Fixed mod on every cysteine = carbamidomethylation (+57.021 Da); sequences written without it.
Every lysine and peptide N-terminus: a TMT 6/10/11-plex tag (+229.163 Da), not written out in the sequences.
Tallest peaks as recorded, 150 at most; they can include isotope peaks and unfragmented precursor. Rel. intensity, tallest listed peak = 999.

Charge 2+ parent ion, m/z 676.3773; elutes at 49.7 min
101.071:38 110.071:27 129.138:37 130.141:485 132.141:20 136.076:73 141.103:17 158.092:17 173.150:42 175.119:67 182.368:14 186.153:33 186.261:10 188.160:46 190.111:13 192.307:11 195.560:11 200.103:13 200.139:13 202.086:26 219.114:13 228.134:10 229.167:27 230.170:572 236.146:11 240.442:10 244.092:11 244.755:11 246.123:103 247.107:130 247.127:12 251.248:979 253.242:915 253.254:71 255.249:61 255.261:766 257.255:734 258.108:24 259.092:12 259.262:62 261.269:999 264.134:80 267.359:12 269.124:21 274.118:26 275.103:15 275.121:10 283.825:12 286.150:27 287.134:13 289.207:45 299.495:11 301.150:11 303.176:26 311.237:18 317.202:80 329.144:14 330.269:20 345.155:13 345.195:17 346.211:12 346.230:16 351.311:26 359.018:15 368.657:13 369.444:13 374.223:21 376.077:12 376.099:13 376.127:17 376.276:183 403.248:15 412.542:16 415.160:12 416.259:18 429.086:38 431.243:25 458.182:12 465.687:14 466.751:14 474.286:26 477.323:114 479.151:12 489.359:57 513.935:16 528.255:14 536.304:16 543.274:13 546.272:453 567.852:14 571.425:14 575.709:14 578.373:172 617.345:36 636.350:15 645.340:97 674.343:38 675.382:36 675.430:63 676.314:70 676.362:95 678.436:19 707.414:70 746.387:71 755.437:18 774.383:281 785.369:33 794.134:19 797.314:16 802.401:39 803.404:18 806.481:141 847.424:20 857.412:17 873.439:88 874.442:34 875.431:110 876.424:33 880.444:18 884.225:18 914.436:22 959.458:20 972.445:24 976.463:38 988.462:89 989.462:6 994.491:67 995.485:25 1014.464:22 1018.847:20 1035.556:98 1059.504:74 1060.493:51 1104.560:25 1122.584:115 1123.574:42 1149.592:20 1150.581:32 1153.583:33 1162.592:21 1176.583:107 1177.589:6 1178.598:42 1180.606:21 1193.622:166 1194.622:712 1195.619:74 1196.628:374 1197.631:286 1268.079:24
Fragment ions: 129.138 tag reporter, 130.141 tag reporter, 230.170 intact tag, 289.207 a(1), 317.202 b(1), 346.230 a(2), 374.223 b(2), 376.276 y(1), 403.248 a(3), 431.243 b(3), 477.323 y(2), 546.272 b(4), 578.373 y(3), 617.345 a(5), 645.340 b(5), 707.414 y(4), 746.387 a(6), 774.383 b(6), 806.481 y(5), 857.412 b(7)-H2O, 875.431 b(7), 1035.556 y(8)
Sequence: SGGDVETTK [very strong, 99%]
Elemental formula: C51[13C]8H100N12[15N]2O21
Bond coverage: 8 of 8
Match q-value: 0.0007
From protein: Putative transcription factor (MGAL_10B005941, A0A8B6G567)
Residues: 34-42
Neutral mass: 1350.740 Da

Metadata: Source organism: Mytilus galloprovincialis. The proteins were cleaved with trypsin. Instrument | LTQ Orbitrap Elite.